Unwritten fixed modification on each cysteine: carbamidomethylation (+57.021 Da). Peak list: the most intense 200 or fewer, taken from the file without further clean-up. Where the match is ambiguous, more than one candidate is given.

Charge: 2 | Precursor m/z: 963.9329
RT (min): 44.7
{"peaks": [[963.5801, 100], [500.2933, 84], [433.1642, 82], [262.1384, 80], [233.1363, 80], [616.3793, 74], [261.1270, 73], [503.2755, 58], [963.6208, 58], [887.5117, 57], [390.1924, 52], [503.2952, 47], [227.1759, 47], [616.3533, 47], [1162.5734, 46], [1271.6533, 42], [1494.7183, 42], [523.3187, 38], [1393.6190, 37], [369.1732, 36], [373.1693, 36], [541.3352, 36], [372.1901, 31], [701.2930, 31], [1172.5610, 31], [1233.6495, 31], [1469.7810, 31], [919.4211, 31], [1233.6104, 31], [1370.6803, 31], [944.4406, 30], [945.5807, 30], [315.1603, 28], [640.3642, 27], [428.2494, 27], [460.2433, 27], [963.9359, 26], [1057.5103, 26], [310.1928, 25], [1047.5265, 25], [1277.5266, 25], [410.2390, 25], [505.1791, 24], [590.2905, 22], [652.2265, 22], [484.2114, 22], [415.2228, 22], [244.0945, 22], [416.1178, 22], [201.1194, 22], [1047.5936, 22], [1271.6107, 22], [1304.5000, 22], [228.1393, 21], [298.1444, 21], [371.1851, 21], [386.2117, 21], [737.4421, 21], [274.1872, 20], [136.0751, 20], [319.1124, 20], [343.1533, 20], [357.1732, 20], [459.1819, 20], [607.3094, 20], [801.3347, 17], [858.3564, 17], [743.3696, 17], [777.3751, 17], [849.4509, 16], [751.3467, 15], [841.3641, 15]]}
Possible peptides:
#1 M[+15.9949]LGDTCADCGTILLQDK, near certain
Mods: oxidation on M1
Formula: C77H131N21O30S3
Mass error: -1.1 ppm
Bonds covered: 11 of 16
Order not fixed by the main ion series: M1-L2, G3-D4, G10-I12, D16-K17
Peak annotations: a2 = 233.1363, b2 = 261.1270, y2 = 262.1384, int(LQD) = 357.1732, b4-CH4SO = 369.1732, y3-H2O = 372.1901, y3-NH3 = 373.1693, y3 = 390.1924, y4 = 503.2755, y5 = 616.3533, b7-CH4SO = 701.2930, y8 = 887.5117, y9 = 1047.5265, y10 = 1162.5734, y11 = 1233.6104, y12 = 1393.6190, y13 = 1494.7183

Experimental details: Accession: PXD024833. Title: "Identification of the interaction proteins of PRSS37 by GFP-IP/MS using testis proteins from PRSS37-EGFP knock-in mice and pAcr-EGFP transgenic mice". Sample: Mus musculus. The sample: material: testis; genotype: PRSS37-EGFP knock-in heterozygous; extract: anti-GFP immunoprecipitation. The peptides result from digestion with trypsin. The experiment used TripleTOF 5600 as its mass spectrometer.